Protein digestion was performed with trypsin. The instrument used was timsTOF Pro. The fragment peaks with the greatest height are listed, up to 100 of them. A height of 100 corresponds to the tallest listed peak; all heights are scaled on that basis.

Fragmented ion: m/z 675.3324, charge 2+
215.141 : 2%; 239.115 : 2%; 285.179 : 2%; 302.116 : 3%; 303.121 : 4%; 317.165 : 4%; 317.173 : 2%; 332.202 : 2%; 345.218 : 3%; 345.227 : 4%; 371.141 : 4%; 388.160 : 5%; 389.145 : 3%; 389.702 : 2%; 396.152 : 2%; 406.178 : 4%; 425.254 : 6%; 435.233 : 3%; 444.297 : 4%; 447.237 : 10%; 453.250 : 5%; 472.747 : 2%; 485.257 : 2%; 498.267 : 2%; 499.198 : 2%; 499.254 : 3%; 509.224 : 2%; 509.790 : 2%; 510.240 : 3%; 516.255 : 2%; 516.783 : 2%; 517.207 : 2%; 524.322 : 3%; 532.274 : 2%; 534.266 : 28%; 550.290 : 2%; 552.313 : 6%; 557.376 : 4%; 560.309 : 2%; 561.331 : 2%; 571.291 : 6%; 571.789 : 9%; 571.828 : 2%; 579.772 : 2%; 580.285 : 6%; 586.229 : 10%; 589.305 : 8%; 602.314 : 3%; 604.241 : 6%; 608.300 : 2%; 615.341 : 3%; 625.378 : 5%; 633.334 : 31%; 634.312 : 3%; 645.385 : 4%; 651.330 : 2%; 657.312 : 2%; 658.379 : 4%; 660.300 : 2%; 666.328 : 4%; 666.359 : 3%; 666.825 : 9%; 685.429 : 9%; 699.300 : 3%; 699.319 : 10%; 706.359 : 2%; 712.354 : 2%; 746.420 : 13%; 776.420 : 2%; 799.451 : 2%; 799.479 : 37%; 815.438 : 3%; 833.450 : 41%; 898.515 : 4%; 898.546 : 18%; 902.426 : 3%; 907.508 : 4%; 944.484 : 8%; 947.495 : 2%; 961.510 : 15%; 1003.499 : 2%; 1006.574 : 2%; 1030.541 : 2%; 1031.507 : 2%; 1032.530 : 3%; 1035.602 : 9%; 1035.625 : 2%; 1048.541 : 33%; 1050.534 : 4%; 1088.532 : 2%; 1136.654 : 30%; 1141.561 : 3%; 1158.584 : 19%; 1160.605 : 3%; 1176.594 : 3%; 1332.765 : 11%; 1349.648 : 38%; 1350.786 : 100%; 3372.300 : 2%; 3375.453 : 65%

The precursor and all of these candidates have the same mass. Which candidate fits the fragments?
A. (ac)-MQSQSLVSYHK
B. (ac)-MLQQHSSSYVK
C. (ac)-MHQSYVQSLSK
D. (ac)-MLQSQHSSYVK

A - (ac)-MQSQSLVSYHK.

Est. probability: 0.99
Labelled peaks: 447.237 y(3) | 534.266 y(4) | 633.334 y(5) | 317.173 y(5)²⁺ | 746.420 y(6) | 833.450 y(7) | 961.510 y(8) | 1048.541 y(9) | 1176.594 y(10) | 302.116 b(2) | 389.145 b(3) | 517.207 b(4) | 604.241 b(5) | 516.255 y(4)-H2O | 815.438 y(7)-H2O | 944.484 y(8)-NH3 | 472.747 y(8)-NH3²⁺ | 1030.541 y(9)-H2O | 1031.507 y(9)-NH3 | 1158.584 y(10)-H2O | 580.285 y(10)-NH3²⁺ | 371.141 b(3)-H2O | 499.198 b(4)-H2O | 586.229 b(5)-H2O | 699.319 b(6)-H2O | 666.328 precursor-H2O²⁺ | 1349.648 precursor | 388.160 internal-SYH